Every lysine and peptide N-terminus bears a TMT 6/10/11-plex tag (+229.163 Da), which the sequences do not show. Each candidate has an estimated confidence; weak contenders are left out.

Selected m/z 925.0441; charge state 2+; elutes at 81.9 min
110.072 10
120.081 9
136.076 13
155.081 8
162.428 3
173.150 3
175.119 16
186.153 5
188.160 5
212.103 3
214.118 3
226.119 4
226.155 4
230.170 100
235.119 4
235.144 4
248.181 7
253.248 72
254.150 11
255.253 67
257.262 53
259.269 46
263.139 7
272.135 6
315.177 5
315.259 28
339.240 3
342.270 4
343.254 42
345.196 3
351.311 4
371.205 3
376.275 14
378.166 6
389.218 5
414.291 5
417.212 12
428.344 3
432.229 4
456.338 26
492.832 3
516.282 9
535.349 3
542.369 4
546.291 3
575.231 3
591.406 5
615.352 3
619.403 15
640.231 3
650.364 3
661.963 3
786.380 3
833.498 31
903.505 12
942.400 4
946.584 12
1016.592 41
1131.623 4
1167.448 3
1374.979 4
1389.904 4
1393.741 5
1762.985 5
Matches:
#1 ILYVDLPGVYVVNR 0.99
Modifications: only the fixed ones
Monoisotopic mass: 1848.0712 Da
Precursor mass error: +1.3 ppm
Taxon: Pisum sativum
Residues the ladder does not order: P7-V9, Y10-N13
Peak identities: 230.170 (tag ion), 343.254 (b1), 1016.592 (y9), 833.498 (b5), 315.259 (a1), 456.338 (b2), 175.119 (y1), 619.403 (b3), 136.076 (imm(Y)), 417.212 (int. PGVY), 903.505 (y8), 946.584 (b6), 254.150 (int. PGV), 516.282 (int. PGVYV), 378.166 (int. YVD), 272.135 (y2-NH3), 591.406 (a3), 1393.741 (y12), 1131.623 (y10), 650.364 (y5), 428.344 (a2), 615.352 (int. PGVYVV), 371.205 (y3-NH3)

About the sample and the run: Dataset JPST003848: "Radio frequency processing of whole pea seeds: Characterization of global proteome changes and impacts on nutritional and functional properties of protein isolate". The sample was taken from Lathyrus oleraceus subsp. oleraceus. Recorded for this sample: material: seed protein isolate. The protease here was trypsin. Recorded on Q Exactive.